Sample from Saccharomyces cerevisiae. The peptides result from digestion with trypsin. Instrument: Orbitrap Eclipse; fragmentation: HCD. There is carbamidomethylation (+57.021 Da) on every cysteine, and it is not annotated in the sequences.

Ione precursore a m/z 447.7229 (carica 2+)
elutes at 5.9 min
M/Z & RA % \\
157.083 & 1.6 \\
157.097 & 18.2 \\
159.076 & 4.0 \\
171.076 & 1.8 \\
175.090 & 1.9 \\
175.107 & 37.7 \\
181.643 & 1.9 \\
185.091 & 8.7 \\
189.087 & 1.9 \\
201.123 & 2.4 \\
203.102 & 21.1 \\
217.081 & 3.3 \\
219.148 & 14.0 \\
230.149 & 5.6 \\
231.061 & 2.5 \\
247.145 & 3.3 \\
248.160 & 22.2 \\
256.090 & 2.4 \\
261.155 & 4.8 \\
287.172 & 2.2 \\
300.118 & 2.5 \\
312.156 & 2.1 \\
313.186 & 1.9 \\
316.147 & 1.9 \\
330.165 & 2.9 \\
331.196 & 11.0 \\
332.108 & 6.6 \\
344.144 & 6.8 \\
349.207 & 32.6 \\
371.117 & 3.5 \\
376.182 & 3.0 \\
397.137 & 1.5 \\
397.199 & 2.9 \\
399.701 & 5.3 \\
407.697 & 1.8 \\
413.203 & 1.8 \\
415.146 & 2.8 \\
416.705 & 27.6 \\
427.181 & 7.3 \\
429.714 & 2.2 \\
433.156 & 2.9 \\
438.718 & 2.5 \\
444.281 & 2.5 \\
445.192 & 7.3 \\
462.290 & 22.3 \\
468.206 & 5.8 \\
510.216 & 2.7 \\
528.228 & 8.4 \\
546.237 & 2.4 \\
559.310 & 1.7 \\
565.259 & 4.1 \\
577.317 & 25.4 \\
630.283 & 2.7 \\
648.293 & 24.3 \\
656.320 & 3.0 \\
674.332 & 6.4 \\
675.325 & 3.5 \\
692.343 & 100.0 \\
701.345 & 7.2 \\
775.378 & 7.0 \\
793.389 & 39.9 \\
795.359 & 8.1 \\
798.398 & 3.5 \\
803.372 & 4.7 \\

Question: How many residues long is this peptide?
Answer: Its length is 8 residues.

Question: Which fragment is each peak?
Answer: 248.160 [y2 +TK], 349.207 [y3 +T], 462.290 [y4 +I], 577.317 [y5 +D], 692.343 [y6 +D], 793.389 [y7 +T], 397.199 [y7 2+], 203.102 [b2 +TT], 433.156 [b4 +DD], 546.237 [b5 +I], 230.149 [y2-H2O], 331.196 [y3-H2O], 444.281 [y4-H2O], 559.310 [y5-H2O], 674.332 [y6-H2O], 775.378 [y7-H2O], 185.091 [b2-H2O], 300.118 [b3-H2O], 415.146 [b4-H2O], 528.228 [b5-H2O], 175.107 [a2], 438.718 [prec-H2O 2+], 189.087 [internal-TD-CO], 217.081 [internal-TD], 231.061 [internal-DD], 312.156 [internal-DIT-H2O], 330.165 [internal-DIT], 332.108 [internal-TDD], 344.144 [internal-DDI], 445.192 [internal-TDDI]

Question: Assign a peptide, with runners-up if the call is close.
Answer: TTDDITTK
Confidence: very strong, 99%
Probably mixed in: VFASNDGGK, 2+, precursor 447.72. Ions: 247.145 [b2], 261.155 [y3], 376.182 [y4], 648.293 [y7], 795.359 [y8]